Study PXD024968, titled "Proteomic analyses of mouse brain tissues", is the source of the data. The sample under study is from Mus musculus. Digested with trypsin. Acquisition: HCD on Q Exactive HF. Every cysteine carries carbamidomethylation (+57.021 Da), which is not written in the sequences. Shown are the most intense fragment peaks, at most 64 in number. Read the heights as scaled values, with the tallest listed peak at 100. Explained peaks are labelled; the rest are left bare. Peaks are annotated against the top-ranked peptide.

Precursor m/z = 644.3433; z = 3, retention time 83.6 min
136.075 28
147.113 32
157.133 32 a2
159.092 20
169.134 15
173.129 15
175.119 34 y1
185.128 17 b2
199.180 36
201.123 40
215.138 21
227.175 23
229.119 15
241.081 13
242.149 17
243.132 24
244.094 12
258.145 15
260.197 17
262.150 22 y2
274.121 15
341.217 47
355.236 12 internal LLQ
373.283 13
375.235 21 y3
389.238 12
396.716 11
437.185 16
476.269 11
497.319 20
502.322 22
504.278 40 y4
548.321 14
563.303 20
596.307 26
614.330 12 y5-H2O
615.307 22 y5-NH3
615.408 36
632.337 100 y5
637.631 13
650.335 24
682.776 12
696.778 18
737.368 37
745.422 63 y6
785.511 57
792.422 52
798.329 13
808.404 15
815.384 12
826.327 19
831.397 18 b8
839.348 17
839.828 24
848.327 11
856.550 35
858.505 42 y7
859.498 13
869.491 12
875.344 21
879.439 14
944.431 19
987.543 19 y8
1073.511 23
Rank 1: AIFQANADLELLQELSR, firm, 99%
Chemical formula: C85H139N23O28
Calculated monoisotopic mass: 1930.0160 Da
Mass error: -4.1 ppm
Explained intensity: 30%
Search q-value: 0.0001
Protein: Protein phosphatase 1 regulatory subunit 3A (Ppp1r3a, Q99MR9)
Position in protein: 851-867